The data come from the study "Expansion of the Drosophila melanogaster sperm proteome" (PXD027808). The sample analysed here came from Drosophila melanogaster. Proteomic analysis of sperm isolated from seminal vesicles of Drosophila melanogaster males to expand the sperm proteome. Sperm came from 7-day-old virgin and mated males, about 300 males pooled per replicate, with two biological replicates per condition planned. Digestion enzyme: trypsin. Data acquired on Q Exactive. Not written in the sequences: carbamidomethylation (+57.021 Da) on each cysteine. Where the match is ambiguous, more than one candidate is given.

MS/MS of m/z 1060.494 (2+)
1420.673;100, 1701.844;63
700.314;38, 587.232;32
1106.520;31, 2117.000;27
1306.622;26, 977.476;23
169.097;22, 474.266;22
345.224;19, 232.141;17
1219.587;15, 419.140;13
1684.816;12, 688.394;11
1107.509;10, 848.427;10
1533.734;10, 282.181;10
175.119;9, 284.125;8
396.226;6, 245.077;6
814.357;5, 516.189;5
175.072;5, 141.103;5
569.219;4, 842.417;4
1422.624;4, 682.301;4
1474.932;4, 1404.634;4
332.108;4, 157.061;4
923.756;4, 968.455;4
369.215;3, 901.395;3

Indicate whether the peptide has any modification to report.
No.

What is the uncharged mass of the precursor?
Using (m/z − 1.00728) × 2, the mass is 2118.973 Da.

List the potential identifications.
SSEDPAINSLEECTLELGR
Confidence in the match: confident

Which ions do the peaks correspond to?
175.119 [y1]; 232.141 [y2]; 345.224 [y3]; 474.266 [y4]; 688.394 [y6]; 848.427 [y7]; 977.476 [y8]; 1106.520 [y9]; 1219.587 [y10]; 1306.622 [y11]; 1420.673 [y12]; 1533.734 [y13]; 1701.844 [y15]; 175.072 [b2]; 419.140 [b4]; 516.189 [b5]; 587.232 [b6]; 700.314 [b7]; 814.357 [b8]; 901.395 [b9]; 1684.816 [y15-NH3]; 842.417 [y15-H2O²⁺]; 157.061 [b2-H2O]; 569.219 [b6-H2O]; 682.301 [b7-H2O]; 141.103 [int. PA-CO]; 169.097 [int. PA]; 245.077 [int. ED]; 282.181 [int. PAI]; 284.125 [int. DPA]; 332.108 [int. SED]; 396.226 [int. PAIN]